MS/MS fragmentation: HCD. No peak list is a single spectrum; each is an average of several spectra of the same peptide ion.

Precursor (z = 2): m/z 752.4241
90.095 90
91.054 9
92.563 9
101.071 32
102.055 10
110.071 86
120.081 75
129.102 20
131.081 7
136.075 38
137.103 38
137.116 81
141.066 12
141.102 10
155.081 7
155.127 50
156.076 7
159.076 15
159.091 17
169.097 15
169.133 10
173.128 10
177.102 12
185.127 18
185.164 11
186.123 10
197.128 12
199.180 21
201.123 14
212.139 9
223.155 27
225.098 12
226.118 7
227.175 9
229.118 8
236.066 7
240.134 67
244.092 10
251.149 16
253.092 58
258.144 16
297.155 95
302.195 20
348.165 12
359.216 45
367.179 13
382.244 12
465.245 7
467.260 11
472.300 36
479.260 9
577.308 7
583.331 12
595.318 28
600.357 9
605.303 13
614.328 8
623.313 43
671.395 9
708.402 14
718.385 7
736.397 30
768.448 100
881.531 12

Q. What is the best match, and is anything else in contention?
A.
  GTVIDHIPAQIGFK[Label:13C(6)15N(2)] (99%)

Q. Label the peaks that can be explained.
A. 101.07 (Imm-Q) | 110.07 (Imm-H) | 120.08 (Imm-F) | 131.08 (a2) | 137.12 (y1-H2O) | 141.07 (b2-H2O) | 141.10 (int PA-CO) | 155.13 (y1) | 159.08 (b2) | 169.10 (int PA) | 173.13 (int TV-CO) | 201.12 (int TV) | 223.16 (int HI-CO) | 225.10 (int DH-CO) | 229.12 (int ID) | 240.13 (b3-H2O) | 251.15 (int HI) | 253.09 (int DH) | 258.14 (b3) | 297.16 (int PAQ) | 302.20 (y2) | 359.22 (y3) | 465.25 (int VIDH) | 467.26 (int PAQIG) | 472.30 (y4) | 479.26 (int IDHI) | 583.33 (y5-NH3) | 595.32 (a6) | 600.36 (y5) | 605.30 (b6-H2O) | 614.33 (int PAQIGF) | 623.31 (b6) | 671.40 (y6) | 708.40 (a7) | 718.39 (b7-H2O) | 736.40 (b7) | 768.45 (y7) | 881.53 (y8)

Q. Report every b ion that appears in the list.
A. b2, b3, b6 and b7.

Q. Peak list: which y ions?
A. y1, y2, y3, y4, y5, y6, y7 and y8.